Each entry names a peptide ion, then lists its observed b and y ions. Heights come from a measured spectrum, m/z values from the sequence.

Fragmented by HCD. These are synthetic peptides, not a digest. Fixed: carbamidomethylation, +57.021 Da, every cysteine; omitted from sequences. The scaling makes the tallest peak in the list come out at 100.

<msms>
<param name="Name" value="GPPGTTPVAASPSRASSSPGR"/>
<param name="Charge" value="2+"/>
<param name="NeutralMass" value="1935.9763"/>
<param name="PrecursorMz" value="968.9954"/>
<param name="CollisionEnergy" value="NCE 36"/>
<mz>155.081 175.119 252.134 309.156 329.193 410.203 416.225 511.251 661.326 713.873 764.397 891.958 940.485 1426.740</mz>
<intensity>100 59 23 20 50 16 12 19 23 54 27 15 17 12</intensity>
<ann>"b2" "y1" "b3" "b4" "y3" "b5" "y4" "b6" "y7" "y15 2+" "y16 2+" "y19 2+" "y20 2+" "y15"</ann>
</msms>

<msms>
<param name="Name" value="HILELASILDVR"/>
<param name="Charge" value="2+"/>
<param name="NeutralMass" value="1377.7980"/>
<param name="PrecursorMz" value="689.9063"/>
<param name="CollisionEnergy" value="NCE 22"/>
<mz>175.119 251.150 274.187 364.234 389.214 493.277 502.298 606.361 615.382 621.377 677.398 702.414 764.430 773.452 877.514 886.536 990.598 1015.578 1105.625 1128.662 1204.694 1241.746</mz>
<intensity>5 100 56 15 7 14 8 17 5 3 18 20 5 21 5 15 5 20 33 96 2 10</intensity>
<ann>"y1" "b2" "y2" "b3" "y3" "b4" "y4" "b5" "y5" "y11 2+" "b6" "y6" "b7" "y7" "b8" "y8" "b9" "y9" "b10" "y10" "b11" "y11"</ann>
</msms>

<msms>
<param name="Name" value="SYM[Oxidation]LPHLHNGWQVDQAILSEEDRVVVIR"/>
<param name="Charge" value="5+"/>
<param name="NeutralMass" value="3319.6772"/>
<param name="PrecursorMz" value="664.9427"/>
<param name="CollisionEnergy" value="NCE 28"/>
<mz>175.119 251.103 371.258 398.138 428.772 476.612 493.293 494.231 511.222 557.814 565.596 601.330 608.275 608.283 631.962 657.872 676.814 714.414 740.843 749.933 790.377 813.962 847.891 858.418 871.476 911.920 947.439 1003.981</mz>
<intensity>4 2 3 2 3 2 3 5 2 8 5 57 7 7 7 100 6 40 16 24 11 11 14 3 15 15 25 5</intensity>
<ann>"y1" "b2" "y6 2+" "b3" "y7 2+" "y12 3+" "y8 2+" "b12 3+" "b4" "y9 2+" "b14 3+" "y10 2+" "b5" "b15 3+" "b16 3+" "y11 2+" "b11 2+" "y12 2+" "b12 2+" "y13 2+" "b13 2+" "y14 2+" "b14 2+" "b7" "y15 2+" "b15 2+" "b16 2+" "b17 2+"</ann>
</msms>

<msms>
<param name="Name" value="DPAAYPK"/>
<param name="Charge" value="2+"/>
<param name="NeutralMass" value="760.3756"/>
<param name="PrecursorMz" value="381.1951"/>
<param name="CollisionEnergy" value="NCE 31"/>
<mz>147.113 213.087 244.166 284.124 323.682 355.161 407.229 478.266 518.225 549.303 646.356</mz>
<intensity>12 14 100 10 26 5 18 13 1 36 2</intensity>
<ann>"y1" "b2" "y2" "b3" "y6 2+" "b4" "y3" "y4" "b5" "y5" "y6"</ann>
</msms>

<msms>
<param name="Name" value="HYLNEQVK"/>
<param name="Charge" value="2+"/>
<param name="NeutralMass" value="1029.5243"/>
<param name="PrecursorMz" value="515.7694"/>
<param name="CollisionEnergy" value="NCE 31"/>
<mz>147.113 246.181 301.130 329.153 393.182 414.214 617.325 657.299 730.409 785.358 893.473</mz>
<intensity>100 27 72 12 21 18 32 29 79 40 77</intensity>
<ann>"y1" "y2" "b2" "b5 2+" "b6 2+" "b3" "y5" "b5" "y6" "b6" "y7"</ann>
</msms>

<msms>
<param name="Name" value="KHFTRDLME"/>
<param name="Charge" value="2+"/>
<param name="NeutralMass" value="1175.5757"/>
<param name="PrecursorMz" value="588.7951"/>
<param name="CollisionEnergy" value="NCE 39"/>
<mz>148.060 266.161 279.101 393.206 413.230 449.748 515.269 524.748 663.313 764.361 785.405 911.429 1048.488</mz>
<intensity>57 7 7 4 7 4 6 32 4 44 7 100 27</intensity>
<ann>"y1" "b2" "y2" "b6 2+" "b3" "b7 2+" "b8 2+" "y8 2+" "y5" "y6" "b6" "y7" "y8"</ann>
</msms>

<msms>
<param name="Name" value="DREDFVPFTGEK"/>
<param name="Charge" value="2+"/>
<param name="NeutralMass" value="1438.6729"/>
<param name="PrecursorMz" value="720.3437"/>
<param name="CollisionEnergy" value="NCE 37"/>
<mz>147.113 272.135 276.155 333.177 381.674 401.178 430.201 434.225 503.735 516.205 520.258 554.259 581.293 662.830 663.273 678.346 762.342 777.414 859.394 924.483 1006.463 1039.510 1107.510 1164.532 1168.552 1293.575</mz>
<intensity>60 9 16 54 3 16 7 55 1 85 1 1 11 8 74 50 100 3 3 2 12 1 3 7 1 6</intensity>
<ann>"y1" "b2" "y2" "y3" "b6 2+" "b3" "b7 2+" "y4" "b8 2+" "b4" "y9 2+" "b9 2+" "y5" "y11 2+" "b5" "y6" "b6" "y7" "b7" "y8" "b8" "y9" "b9" "b10" "y10" "b11"</ann>
</msms>

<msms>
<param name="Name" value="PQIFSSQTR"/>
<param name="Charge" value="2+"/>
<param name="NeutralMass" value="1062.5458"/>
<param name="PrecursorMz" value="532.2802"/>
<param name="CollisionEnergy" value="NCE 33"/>
<mz>175.119 226.119 276.167 339.203 363.182 404.225 483.754 486.271 491.257 573.303 578.289 660.335 725.358 838.442 966.500</mz>
<intensity>6 100 2 22 2 2 2 2 10 1 31 1 74 88 20</intensity>
<ann>"y1" "b2" "y2" "b3" "y6 2+" "y3" "y8 2+" "b4" "y4" "b5" "y5" "b6" "y6" "y7" "y8"</ann>
</msms>

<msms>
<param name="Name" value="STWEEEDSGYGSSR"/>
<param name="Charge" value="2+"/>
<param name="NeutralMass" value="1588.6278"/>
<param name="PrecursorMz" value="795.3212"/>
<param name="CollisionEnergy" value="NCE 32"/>
<mz>175.119 189.087 262.151 349.183 375.166 406.204 504.209 569.268 626.289 701.281 713.321 828.348 957.391 1086.433 1215.476 1401.555</mz>
<intensity>8 9 7 6 8 30 9 14 28 6 58 56 64 100 77 17</intensity>
<ann>"y1" "b2" "y2" "y3" "b3" "y4" "b4" "y5" "y6" "y12 2+" "y7" "y8" "y9" "y10" "y11" "y12"</ann>
</msms>